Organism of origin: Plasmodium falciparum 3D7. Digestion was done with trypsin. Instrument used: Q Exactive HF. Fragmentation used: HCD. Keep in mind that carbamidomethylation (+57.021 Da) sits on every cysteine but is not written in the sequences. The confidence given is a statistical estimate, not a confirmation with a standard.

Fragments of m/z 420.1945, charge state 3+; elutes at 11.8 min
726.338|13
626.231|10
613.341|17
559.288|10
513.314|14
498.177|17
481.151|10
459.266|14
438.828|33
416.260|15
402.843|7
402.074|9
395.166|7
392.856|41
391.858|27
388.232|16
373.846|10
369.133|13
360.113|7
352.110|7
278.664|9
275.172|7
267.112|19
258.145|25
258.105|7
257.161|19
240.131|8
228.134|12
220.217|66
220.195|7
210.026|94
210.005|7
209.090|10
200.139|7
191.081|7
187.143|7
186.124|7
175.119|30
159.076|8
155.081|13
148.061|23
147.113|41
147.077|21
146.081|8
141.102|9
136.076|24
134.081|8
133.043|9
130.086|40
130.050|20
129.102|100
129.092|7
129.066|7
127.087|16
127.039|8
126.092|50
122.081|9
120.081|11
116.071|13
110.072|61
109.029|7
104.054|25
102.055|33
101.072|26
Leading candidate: CAHEQMNIQK
Probability correct: 0.99
Modified residues: only the fixed ones
Calculated monoisotopic mass: 1257.5594 Da
Matched intensity: 34%
Backbone bonds with an ion: 5 of 9
Organism: Plasmodium falciparum
Annotation: 147.113 = y1 | 275.172 = y2 | 369.133 = b3 | 498.177 = b4 | 626.231 = b5 | 129.102 = y1-H2O | 130.086 = y1-NH3 | 257.161 = y2-H2O | 258.145 = y2-NH3 | 133.043 = a1 | 101.072 = imm Q | 102.055 = imm E | 104.054 = imm M | 110.072 = imm H